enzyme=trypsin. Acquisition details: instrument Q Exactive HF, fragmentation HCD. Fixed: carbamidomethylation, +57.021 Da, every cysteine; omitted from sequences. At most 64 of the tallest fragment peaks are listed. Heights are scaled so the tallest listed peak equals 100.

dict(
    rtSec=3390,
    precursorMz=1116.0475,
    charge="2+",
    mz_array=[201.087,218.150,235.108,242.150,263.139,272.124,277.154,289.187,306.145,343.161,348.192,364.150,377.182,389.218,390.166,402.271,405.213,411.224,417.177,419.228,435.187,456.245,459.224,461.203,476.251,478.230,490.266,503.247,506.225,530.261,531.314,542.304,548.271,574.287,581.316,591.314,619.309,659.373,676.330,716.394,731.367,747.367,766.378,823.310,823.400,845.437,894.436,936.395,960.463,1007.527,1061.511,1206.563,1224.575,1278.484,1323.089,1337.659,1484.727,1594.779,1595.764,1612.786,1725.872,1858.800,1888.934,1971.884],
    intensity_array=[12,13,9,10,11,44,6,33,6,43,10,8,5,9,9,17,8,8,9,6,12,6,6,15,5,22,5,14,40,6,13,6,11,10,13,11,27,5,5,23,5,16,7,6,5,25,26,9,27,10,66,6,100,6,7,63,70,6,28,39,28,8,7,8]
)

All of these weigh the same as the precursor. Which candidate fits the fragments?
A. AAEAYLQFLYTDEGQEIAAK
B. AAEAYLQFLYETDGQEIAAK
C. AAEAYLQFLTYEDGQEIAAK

Option: A; peptide: AAEAYLQFLYTDEGQEIAAK. The b and y ion matches total 22 for A, 20 for B and 20 for C.

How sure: near certain, 99%
Fragment matches: y2 218.150, y3 289.187, y4 402.271, y5 531.314, y6 659.373, y7 716.394, y8 845.437, y9 960.463, y10 1061.511, y11 1224.575, y12 1337.659, y13 1484.727, y14 1612.786, y15 1725.872, y16 1888.934, b3 272.124, b4 343.161, b5 506.225, b6 619.309, b7 747.367, b8 894.436, b9 1007.527, y11-H2O 1206.563, y14-H2O 1594.779, y14-NH3 1595.764, a5 478.230, a6 591.314, AE internal 201.087, AY internal 235.108, LQ internal 242.150, YL internal 277.154, AYL internal 348.192, EAY internal 364.150, LQF internal 389.218, YLQ internal 405.213, AEAY internal 435.187, AYLQ internal 476.251